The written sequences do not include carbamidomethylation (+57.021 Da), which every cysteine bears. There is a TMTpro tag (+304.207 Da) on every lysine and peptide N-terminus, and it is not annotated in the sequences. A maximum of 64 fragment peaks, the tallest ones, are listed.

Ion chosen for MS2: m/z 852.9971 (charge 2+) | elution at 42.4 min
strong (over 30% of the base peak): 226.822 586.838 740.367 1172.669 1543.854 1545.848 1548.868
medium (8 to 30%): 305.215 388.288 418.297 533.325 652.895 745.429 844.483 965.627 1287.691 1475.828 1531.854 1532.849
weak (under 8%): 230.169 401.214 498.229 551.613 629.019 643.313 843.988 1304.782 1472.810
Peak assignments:
305.215 cleaved tag
401.214 y3
418.297 b1
498.229 y4-17
533.325 b2
586.838 y8(2+)
643.313 y6
652.895 b7(2+)
740.367 y7
843.988 parent-18(2+)
844.483 parent-17(2+)
965.627 b3
1172.669 y8
1287.691 y9
1304.782 b7
Hits:
1) IDKPGANPER, secure
Calculated mass: 1703.9816 Da
Error: -1.1 ppm
Matched intensity: 45%
Bond coverage: 5 of 9
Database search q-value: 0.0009
Source protein: Translation initiation factor IF-2 (infB, Q6MMS6)
Residues whose order the peaks leave open: G5-N7, P8-R10

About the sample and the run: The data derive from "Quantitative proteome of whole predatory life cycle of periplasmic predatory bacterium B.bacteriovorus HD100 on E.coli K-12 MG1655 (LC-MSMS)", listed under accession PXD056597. The sample was prepared from Bdellovibrio bacteriovorus HD100. Recorded for this sample: strain: HD100 and K-12 MG1655; material: cell pellet; genotype: wild type; medium: Ca/HEPES buffer. Proteolysis: trypsin. Tandem mass spectra were obtained on Orbitrap Fusion Lumos.